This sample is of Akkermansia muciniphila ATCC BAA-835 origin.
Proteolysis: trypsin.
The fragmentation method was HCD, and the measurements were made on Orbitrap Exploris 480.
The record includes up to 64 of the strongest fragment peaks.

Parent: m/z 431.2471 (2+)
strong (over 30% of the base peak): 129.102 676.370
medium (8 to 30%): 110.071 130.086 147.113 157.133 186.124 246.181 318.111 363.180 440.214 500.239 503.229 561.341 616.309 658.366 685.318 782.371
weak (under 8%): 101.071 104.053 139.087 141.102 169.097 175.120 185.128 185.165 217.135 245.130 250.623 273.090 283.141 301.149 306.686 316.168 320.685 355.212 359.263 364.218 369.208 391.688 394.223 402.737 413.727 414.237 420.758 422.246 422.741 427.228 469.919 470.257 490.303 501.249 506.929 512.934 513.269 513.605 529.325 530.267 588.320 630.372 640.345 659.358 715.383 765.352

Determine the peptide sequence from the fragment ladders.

The precursor, m/z 431.2471 with charge state 2+, has neutral mass 860.480 Da.

y ions: C-terminus first, starting mass water plus a proton (19.018):
y1 147.113: +128.095 = K
y2 246.181: +99.068 = V
y3 359.263: +113.082 = L/I
y4 490.303: +131.040 = M
y5 561.341: +71.038 = A
y6 676.370: +115.029 = D
Between the last y ion and the whole peptide (MH+): 185.12 = maybe G + K; order not shown

b series read N-terminus first; origin at a proton (1.007):
b2 186.124: +185.117 = maybe G + K; order not shown
b3 301.149: +115.025 = D
b5 503.229: +202.080 = maybe A + M, or C + V, or T + T; order not shown
b6 616.309: +113.080 = L/I
b7 715.383: +99.074 = V
MH+ less water exceeds the last b ion by 128.09, corresponding to K

Together the steps give <185.117>DAMLVK, with each open stretch written as its mass. I and L are not distinguished.

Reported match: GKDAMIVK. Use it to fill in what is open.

GK accounts for the 185.117 gap (calc. 185.116).
Peptide mass: 860.479 Da (calculated).

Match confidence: confident
Interpreted peaks:
m/z 147.113: y1
m/z 246.181: y2
m/z 359.263: y3
m/z 490.303: y4
m/z 561.341: y5
m/z 676.370: y6
m/z 402.737: y7++
m/z 186.124: b2
m/z 301.149: b3
m/z 503.229: b5
m/z 616.309: b6
m/z 715.383: b7
m/z 129.102: y1-H2O
m/z 130.086: y1-NH3
m/z 658.366: y6-H2O
m/z 394.223: y7-NH3++
m/z 169.097: b2-NH3
m/z 283.141: b3-H2O
m/z 588.320: a6
m/z 422.246: precursor-H2O++
m/z 422.741: precursor-NH3++
m/z 217.135: MI-CO internal
m/z 245.130: MI internal
m/z 316.168: AMI internal
m/z 318.111: DAM internal
m/z 104.053: imm M